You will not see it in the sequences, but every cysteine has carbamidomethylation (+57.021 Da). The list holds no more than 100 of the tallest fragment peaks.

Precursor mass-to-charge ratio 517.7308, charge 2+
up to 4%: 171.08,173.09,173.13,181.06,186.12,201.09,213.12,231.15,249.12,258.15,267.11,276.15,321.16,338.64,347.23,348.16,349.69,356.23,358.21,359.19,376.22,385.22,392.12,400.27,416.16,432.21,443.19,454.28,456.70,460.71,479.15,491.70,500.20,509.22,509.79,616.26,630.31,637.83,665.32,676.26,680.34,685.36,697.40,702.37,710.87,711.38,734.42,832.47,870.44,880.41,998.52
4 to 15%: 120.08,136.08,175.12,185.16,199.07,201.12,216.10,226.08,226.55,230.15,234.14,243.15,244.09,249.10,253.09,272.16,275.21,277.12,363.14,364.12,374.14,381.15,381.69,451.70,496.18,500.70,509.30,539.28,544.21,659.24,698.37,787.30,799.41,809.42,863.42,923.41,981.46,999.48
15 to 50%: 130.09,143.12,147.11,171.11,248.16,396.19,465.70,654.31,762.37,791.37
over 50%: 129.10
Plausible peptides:
#1 NEHDYQTK: confident, 99%
Error: +0.5 ppm | Protein match: Translation initiation factor IF-3 (infC, H9UA51) | Position in protein: 78-85 | Taxon: Fervidobacterium pennivorans | Precursor neutral mass: 1033.447 Da | Specificity: one end was not made by the enzyme
Matched peaks:
y(1)-H2O: 129.10
y(1)-NH3: 130.09
Imm-Y: 136.08
y(1): 147.11
a(2): 216.10
b(2)-H2O: 226.08
y(2)-H2O: 230.15
b(2): 244.09
y(2): 248.16
y(3)-H2O: 358.21
y(3)-NH3: 359.19
b(3)-H2O: 363.14
b(3)-NH3: 364.12
y(3): 376.22
b(3): 381.15
y(6)^2: 396.19
internal HDY: 416.16
y(7)-H2O^2: 451.70
y(7)^2: 460.71
b(4)-NH3: 479.15
b(4): 496.18
parent-NH3^2: 509.22
y(4): 539.28
internal HDYQ: 544.21
y(5): 654.31
b(5): 659.24
b(6): 787.30
y(6): 791.37

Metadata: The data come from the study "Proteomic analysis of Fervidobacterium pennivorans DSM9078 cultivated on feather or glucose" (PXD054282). The sample was prepared from Fervidobacterium pennivorans DSM 9078. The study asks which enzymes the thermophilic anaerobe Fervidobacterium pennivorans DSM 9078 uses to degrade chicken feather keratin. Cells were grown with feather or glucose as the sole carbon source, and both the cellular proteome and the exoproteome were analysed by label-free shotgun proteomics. Conditions of this sample: strain: DSM 9078; genome: CP003260. Protease used: trypsin. Run on Orbitrap Exploris 480.